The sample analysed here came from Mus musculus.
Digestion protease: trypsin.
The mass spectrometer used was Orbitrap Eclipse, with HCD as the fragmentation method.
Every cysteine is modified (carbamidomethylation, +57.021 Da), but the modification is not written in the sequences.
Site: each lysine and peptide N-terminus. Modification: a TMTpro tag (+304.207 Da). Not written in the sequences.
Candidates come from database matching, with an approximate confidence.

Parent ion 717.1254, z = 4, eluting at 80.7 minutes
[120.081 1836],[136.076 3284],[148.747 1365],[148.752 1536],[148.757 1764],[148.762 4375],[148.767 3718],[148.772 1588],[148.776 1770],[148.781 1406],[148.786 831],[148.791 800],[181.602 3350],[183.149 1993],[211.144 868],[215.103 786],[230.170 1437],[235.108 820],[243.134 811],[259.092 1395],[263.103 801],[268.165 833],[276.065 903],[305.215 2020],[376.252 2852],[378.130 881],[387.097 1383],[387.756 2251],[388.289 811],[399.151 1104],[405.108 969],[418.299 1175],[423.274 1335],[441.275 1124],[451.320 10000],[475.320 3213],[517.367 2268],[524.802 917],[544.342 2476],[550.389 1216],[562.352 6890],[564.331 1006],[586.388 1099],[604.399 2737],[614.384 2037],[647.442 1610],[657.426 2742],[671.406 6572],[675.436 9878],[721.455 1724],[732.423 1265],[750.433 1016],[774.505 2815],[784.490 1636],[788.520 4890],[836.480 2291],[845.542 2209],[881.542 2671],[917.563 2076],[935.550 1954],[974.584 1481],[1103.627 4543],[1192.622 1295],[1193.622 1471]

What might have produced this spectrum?
AVSIIECDMNVDFDAPLGYK (confident, 99%)

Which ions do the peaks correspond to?
451.320: y(1)
675.436: b(4)
562.352: b(3)
671.406: y(3)
788.520: b(5)
136.076: immonium Y
475.320: b(2)
376.252: b(1)
657.426: b(4)-H2O
881.542: y(5)
544.342: b(3)-H2O
917.563: b(6)
614.384: y(2)
305.215: cleaved tag
183.149: internal PL-CO
935.550: y(6)-NH3
120.081: immonium F
784.490: y(4)
647.442: a(4)
1193.622: b(8) isotope
387.097: internal ECD-H2O
1192.622: b(8)
441.275: y(5)²⁺
405.108: internal ECD
276.065: internal CD
378.130: internal DFD
211.144: internal PL
268.165: internal PLG
235.108: internal DF-CO
243.134: internal IE
263.103: internal DF
215.103: internal VD

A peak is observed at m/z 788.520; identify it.
The identity of the m/z 788.520 peak is b(5): the first 5 residues (AVSII), charge 1+.

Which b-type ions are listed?
b1, b2, b3, b4, b5, b6 and b8.

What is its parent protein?
Ubiquitin recognition factor in ER-associated degradation protein 1 (Ufd1, P70362), residues 179 to 198.

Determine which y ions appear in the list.
y1, y2, y3, y4 and y5.